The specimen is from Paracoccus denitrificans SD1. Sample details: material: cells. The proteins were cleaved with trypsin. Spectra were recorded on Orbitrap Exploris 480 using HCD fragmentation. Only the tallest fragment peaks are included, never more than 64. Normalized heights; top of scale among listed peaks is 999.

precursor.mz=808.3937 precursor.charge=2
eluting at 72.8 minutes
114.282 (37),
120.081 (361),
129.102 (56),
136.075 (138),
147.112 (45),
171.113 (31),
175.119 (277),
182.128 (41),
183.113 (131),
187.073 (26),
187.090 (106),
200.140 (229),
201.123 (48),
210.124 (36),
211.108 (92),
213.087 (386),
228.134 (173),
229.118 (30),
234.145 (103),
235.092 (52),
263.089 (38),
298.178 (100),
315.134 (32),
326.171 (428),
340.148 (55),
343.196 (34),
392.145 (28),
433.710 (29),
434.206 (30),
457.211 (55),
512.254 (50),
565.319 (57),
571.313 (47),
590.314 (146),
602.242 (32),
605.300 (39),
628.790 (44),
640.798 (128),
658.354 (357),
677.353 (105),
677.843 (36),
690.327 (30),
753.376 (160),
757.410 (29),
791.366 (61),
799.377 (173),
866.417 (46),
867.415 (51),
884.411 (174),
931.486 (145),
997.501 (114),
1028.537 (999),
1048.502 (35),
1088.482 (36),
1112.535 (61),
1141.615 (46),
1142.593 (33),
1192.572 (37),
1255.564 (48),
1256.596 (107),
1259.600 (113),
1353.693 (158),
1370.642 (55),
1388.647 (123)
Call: MMPDLPSSVPGLTDR
Probability correct: 0.95
Could also be: none
Precursor mass error: -1.1 ppm | Explained intensity: 42% | Bonds covered: 7 of 14 | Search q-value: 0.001 | Taxon: Paracoccus denitrificans | Residues the ladder does not order: P3-D4, P10-D14
Peak labels:
- y1, 175.119
- a2, 235.092
- b2, 263.089
- int LPS, 298.178
- int PDL, 326.171
- int MPDL, 457.211
- y11++, 571.313
- y6, 658.354
- y13++, 677.353
- y7, 757.410
- precursor-H2O++, 799.377
- y9, 931.486
- y10, 1028.537
- y11, 1141.615
- y13, 1353.693
Likely also present: QVEFDIMYGEGISK (2+, m/z 808.39): y1 147.112, b2 228.134, y2 234.145, y6 590.314, y7 753.376, y9 997.501, y10 1112.535, y11 1259.600, y12 1388.647